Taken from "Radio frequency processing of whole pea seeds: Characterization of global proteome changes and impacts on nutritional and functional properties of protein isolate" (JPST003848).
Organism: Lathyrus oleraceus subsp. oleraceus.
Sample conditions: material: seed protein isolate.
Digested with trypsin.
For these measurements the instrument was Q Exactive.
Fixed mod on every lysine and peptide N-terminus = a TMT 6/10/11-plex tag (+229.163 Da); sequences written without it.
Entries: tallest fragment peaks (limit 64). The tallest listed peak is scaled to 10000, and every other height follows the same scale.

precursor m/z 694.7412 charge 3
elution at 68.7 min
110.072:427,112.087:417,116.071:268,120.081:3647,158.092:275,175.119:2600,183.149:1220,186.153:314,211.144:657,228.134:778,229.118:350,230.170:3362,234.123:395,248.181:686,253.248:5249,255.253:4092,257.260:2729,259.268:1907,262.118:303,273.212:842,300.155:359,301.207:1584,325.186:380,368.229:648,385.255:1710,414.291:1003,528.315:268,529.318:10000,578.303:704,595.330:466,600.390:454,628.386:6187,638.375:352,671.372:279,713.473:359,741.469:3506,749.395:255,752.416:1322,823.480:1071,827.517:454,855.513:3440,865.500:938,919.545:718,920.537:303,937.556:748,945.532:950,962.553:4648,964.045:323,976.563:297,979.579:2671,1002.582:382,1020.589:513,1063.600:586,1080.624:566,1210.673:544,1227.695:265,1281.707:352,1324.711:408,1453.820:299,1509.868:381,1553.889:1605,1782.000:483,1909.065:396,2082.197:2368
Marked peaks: y1 +R (175.119), y3 +PI (385.255), y8 (979.579), y9 +T (1080.624), y10 +F (1227.695), y11^2 +N (671.372), y13 +VL (1553.889), y15 +LD (1782.000), b1 +A (301.207), b2 +L (414.291), b3 +D (529.318), b4 +V (628.386), b5 +L (741.469), b6 +N (855.513), b7 +F (1002.582), y1-NH3 (158.092), y3-NH3 (368.229), y5-NH3 (638.375), y6-NH3 (752.416), y7-NH3 (865.500), y8-NH3 (962.553), y9-NH3 (1063.600), y10-NH3 (1210.673), y11-NH3 (1324.711), a1 (273.212), a4 (600.390), a5 (713.473), a6 (827.517), precursor (2082.197), int PL-CO (183.149), int PL (211.144), int LN (228.134), int LD (229.118), int NF-CO (234.123), int NF (262.118), int PLN (325.186), int PLNNR (595.330), imm(R-NH3) (112.087), imm(F) (120.081), cleaved tag (230.170)
Best match: ALDVLNFTPLNNRPIR
ID confidence: 99%
Molecular formula: C91[13C]4H157N26[15N]O25
Theoretical neutral mass: 2081.1948 Da
Precursor error: +3.3 ppm
Matched intensity: 73%
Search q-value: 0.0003
Protein match: Polyadenylate-binding protein (KIW84_073253, A0A9D4VN47)
Location: 95-110
Protein's organism: Pisum sativum
Residues the ladder does not order: P9-R13, P14-I15